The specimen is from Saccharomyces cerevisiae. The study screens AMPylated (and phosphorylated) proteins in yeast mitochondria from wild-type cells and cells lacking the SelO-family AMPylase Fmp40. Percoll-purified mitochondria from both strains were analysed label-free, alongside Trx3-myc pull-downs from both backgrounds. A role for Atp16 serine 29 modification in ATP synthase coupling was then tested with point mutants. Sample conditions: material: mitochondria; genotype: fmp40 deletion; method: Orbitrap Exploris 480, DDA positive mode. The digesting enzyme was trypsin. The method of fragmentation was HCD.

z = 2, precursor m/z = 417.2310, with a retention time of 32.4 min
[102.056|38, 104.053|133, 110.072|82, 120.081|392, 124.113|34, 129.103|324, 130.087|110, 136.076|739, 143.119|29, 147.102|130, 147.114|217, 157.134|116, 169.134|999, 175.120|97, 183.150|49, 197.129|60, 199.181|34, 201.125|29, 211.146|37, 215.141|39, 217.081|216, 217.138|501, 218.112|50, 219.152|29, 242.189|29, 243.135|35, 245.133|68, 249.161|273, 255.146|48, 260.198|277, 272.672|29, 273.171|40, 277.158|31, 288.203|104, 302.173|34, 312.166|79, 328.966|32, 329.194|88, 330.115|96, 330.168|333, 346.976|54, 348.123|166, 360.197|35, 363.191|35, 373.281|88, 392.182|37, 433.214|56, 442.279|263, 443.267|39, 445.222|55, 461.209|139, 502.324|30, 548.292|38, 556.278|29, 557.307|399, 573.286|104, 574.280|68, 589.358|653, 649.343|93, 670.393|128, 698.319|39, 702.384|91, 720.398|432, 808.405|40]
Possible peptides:
* YLDIGPR (prob. 0.99)
Modified residues: none
Error: +3.8 ppm
Bond coverage: 5 of 6
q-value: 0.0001
Source protein: MIOREX complex component 10 (MRX10, Q05648)
Position in protein: 339-345
Taxon: Saccharomyces cerevisiae
Order not shown by the fragments: G5-P6
Marked peaks:
136.076 → imm Y
175.120 → y1
249.161 → a2
255.146 → y2-17
277.158 → b2
312.166 → y3-17
329.194 → y3
392.182 → b3
442.279 → y4
557.307 → y5
670.393 → y6
Looks chimeric with: LMSEIIK/2 at m/z 417.25, with y1 147.114, b2 245.133, y2 260.198, y3 373.281, b4 461.209, y4 502.324, y5 589.358, y6 720.398